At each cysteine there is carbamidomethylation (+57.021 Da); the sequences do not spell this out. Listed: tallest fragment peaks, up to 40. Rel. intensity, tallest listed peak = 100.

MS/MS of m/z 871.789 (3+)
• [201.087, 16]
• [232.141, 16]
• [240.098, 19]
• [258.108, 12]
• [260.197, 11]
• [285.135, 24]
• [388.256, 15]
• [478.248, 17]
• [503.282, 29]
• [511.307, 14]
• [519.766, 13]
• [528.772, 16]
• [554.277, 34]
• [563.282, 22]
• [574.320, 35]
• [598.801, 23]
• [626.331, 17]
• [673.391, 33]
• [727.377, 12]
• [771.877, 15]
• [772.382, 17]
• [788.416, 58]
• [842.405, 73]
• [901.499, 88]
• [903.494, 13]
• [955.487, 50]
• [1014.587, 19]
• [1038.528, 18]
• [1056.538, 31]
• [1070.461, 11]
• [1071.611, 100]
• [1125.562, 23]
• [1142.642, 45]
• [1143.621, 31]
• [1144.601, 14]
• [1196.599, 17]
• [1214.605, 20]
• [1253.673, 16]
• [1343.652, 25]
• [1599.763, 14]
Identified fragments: 260.197 y(2), 388.256 y(3), 503.282 y(4), 574.320 y(5), 673.391 y(6), 788.416 y(7), 901.499 y(8), 1014.587 y(9), 1071.611 y(10), 1142.642 y(11), 285.135 b(2), 511.307 b(4), 626.331 b(5), 727.377 b(6), 842.405 b(7), 955.487 b(8), 478.248 b(8)++, 1056.538 b(9), 528.772 b(9)++, 1214.605 b(11), 1343.652 b(12), 771.877 b(14)++, 1599.763 b(15), 1253.673 y(12)-NH3, 1038.528 b(9)-H2O, 519.766 b(9)-H2O++, 1125.562 b(10)-H2O, 563.282 b(10)-H2O++, 1196.599 b(11)-H2O, 598.801 b(11)-H2O++, 201.087 internal AE, 240.098 internal EQ-H2O, 258.108 internal EQ, 772.382 b(14)++ iso1
Call: HFLLDTDLTSAEQAGILDVADQLK
Reliability: confident, 99%
Could also be: -
Taxon: Frankia alni | Residues whose order the peaks leave open: H1-F2, S10-A11, L23-K24

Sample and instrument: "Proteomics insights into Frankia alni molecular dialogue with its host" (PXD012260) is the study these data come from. Species of origin: Frankia alni ACN14a. The sample: strain: ACN14a. The proteins were cleaved with trypsin. Acquisition instrument: Q Exactive.